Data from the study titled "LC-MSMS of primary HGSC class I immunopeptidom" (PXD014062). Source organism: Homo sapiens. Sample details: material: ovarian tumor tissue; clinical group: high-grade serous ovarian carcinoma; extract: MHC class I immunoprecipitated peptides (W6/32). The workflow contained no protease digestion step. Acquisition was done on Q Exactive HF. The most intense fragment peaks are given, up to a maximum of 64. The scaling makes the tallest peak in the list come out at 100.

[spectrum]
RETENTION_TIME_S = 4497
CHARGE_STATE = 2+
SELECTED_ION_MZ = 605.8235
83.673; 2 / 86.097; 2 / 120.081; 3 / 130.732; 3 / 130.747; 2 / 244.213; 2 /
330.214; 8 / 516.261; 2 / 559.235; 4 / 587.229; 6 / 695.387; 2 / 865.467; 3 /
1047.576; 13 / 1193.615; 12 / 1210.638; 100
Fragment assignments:
695.39	y5
516.26	b4
865.47	b7-NH3
1210.64	p
86.10	imm(L/I)
120.08	imm(F)
Match: RLMDRPIFY
Match probability: 0.60
Neutral mass: 1209.632 Da